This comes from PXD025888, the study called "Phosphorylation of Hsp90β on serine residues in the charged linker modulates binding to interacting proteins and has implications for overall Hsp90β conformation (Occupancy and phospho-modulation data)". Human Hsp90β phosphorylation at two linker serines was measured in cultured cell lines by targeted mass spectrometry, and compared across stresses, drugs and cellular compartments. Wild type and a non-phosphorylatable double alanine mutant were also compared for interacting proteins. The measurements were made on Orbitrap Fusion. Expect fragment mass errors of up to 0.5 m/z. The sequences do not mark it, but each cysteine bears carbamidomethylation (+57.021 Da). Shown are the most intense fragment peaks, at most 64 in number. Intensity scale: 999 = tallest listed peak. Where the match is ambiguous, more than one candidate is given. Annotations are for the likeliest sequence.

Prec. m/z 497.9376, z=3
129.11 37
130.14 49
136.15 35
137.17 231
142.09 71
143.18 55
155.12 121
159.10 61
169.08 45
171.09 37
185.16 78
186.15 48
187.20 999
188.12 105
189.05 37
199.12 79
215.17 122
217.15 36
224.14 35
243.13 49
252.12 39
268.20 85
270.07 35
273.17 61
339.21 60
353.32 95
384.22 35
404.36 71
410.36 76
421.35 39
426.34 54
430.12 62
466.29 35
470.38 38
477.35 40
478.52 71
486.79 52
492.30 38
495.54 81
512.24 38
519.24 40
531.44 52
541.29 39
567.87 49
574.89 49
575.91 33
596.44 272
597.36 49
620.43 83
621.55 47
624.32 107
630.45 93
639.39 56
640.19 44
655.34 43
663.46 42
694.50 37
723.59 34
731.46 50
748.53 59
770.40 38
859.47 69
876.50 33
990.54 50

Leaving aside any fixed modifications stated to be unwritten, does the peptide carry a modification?
Yes, list a heavy SILAC label on K11 and a heavy SILAC label on K13.

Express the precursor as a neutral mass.
1490.791 Da, from (m/z − 1.00728) × 3.

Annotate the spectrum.
155.12: y1 +K(+8), 268.20: y2 +L, 404.36: y3 +K(+8), 620.43: y5 +TD, 748.53: y6 +Q, 876.50: y7 +Q, 990.54: y8 +N, 495.54: y8^2+, 531.44: y9^2+ +A, 574.89: y10^2+ +S, 639.39: y11^2+ +E, 215.17: b2 +TI, 137.17: y1-H2O, 630.45: y11-H2O^2+, 187.20: a2

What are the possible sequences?
TIESANQQTDK(+8)LK(+8)
ID confidence: 0.99

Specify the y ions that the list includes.
y1, y2, y3, y5, y6, y7, y8, y9, y10 and y11.

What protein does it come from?
Signal recognition particle subunit SRP72 (SRP72, O76094), residues 100 to 112.